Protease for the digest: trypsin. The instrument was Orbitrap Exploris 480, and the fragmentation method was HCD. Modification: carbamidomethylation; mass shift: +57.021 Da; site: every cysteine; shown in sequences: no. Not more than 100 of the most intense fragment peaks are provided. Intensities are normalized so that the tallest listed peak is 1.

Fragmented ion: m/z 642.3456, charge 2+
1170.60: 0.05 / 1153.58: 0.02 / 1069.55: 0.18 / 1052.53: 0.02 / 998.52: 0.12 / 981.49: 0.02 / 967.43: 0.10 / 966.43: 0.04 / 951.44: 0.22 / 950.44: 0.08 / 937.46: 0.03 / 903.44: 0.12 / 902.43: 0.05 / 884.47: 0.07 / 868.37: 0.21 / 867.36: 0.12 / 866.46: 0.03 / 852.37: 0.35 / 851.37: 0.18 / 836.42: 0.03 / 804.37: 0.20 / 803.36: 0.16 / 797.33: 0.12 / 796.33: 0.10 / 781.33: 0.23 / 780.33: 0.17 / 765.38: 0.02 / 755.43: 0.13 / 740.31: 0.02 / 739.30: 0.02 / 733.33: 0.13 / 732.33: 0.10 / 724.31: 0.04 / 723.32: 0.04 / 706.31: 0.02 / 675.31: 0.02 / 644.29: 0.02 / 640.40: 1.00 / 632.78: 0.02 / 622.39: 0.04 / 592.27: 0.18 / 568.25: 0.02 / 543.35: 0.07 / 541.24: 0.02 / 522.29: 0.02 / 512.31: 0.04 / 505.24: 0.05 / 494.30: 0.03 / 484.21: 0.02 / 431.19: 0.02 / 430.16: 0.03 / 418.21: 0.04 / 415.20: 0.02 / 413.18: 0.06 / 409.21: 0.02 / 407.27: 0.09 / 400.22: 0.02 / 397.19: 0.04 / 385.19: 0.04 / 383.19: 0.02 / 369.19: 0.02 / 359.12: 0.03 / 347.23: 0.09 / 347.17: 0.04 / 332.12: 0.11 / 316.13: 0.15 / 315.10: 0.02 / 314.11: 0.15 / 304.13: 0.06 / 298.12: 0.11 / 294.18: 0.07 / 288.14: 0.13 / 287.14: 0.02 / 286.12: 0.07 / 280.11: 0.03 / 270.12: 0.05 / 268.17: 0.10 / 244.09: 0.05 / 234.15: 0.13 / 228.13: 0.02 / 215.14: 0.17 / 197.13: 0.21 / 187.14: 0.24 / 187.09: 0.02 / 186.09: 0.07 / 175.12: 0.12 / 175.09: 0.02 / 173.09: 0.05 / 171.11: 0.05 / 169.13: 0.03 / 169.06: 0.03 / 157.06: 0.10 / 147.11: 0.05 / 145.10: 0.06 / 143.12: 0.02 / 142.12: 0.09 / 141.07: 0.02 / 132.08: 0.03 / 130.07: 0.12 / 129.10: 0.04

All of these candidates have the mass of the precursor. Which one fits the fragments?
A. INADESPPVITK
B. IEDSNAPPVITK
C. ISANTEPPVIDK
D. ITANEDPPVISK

Candidate D. Series b and y, matched ions: 3 for A, 2 for B, 2 for C and 14 for D.

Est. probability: 0.99
Peaks accounted for: y1-H2O 129.10; y1 147.11; a2 187.14; b2-H2O 197.13; b2 215.14; y2 234.15; b3-H2O 268.17; PPV internal 294.18; y3 347.23; NED internal 359.12; b4-NH3 383.19; b4 400.22; PPVI internal 407.27; DPPV internal 409.21; ANED internal 430.16; PPVIS internal 494.30; y5 543.35; y6-H2O 622.39; y6 640.40; b6 644.29; b7-NH3 724.31; y7 755.43; y8-H2O 866.46; y8 884.47; b9 937.46; y9-NH3 981.49; y9 998.52; y10-NH3 1052.53; y10 1069.55; y11-NH3 1153.58; y11 1170.60